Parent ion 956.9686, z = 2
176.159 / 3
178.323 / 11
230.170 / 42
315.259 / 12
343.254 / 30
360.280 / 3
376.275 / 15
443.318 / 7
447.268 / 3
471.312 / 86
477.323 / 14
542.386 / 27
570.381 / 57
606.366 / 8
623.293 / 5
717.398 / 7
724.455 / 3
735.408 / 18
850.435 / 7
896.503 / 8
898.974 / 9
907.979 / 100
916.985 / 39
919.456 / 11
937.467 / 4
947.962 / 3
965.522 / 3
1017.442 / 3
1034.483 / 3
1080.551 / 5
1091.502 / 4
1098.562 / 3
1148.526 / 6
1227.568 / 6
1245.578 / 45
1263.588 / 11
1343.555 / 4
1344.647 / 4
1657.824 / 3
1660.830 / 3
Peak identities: 376.275 y1; 477.323 y2; 606.366 y3; 735.408 y4; 850.435 y5; 1017.442 y6; 1343.555 y10; 343.254 b1; 471.312 b2; 570.381 b3; 724.455 b5; 896.503 b7; 717.398 y4-H2O; 919.456 y6-H3PO4; 1034.483 y7-H3PO4; 1091.502 y8-H3PO4; 1148.526 y9-H3PO4; 1245.578 y10-H3PO4; 623.293 y10-H3PO4²⁺; 1344.647 y11-H3PO4; 965.522 b8-H3PO4; 1080.551 b9-H3PO4; 315.259 a1; 443.318 a2; 542.386 a3; 907.979 p-H3PO4²⁺; 947.962 p-H2O²⁺; 230.170 whole tag
Proposed peptides:
#1 (tmt)-LQVPGGDS(ph)DEETK(tmt), near certain, 99%
Modifications: a TMT 6/10/11-plex tag on the N-terminus, phosphorylation on S8 and a TMT 6/10/11-plex tag on K13; Chemical formula: C72[13C]8H132N17[15N]2O32P; Monoisotopic mass: 1911.9232 Da; Share of listed intensity explained: 84%; Cleavages seen: 10 of 12; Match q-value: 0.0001; Protein: Obscurin (Obscn, A2AAJ9); Protein's organism: Mus musculus; Observed mass: 1911.923 Da; Order taken from the database: P4-G5, G6-D7

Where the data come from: Sample: Mus musculus. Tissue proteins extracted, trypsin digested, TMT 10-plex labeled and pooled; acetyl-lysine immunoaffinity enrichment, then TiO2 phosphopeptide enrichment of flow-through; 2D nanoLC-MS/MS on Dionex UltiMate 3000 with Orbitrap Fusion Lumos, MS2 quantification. Experimental condition: strain: C57BL/6J; material: quadriceps muscle; extract: TiO2 phosphopeptide enrichment (acetyl-lysine flow-through); sex: male; mixed groups: young, aged, aged + Corylin, pooled reference. Cleavage enzyme: trypsin. The instrument in this experiment was Orbitrap Fusion Lumos.